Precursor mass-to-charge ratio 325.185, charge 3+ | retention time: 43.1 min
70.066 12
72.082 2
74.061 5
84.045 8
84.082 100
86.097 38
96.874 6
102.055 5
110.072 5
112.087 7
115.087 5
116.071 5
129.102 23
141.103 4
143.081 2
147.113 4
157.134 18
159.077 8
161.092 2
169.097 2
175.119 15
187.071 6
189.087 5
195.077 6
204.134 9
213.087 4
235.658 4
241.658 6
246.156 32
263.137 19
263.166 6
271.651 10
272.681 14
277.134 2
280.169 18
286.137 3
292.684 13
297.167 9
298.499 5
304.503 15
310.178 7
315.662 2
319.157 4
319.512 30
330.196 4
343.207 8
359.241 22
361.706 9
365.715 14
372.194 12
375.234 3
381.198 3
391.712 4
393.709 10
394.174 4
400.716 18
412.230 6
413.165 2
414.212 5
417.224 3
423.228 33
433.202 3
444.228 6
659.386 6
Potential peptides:
* KDADK(+57.02)IAR (confidence 0.90)
PTMs: carbamidomethylation on K5 | Precursor neutral mass: 972.533 Da
Explained peaks:
- 84.082: Imm-K-NH3
- 86.097: Imm-L/I
- 112.087: Imm-R-NH3
- 175.119: y1
- 246.156: y2
- 272.681: y4^2
- 319.512: precursor-NH3^3
- 330.196: y5^2
- 359.241: y3
- 365.715: y6^2
- 413.165: b4-NH3
- 423.228: y7^2
- 659.386: y5

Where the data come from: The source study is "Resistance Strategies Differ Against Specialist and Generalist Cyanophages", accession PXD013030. Sample conditions: organism: Synechococcus; treatment: cyanophage infection. Protease for the digest: trypsin. The spectra come from Q Exactive, and fragmentation was by HCD.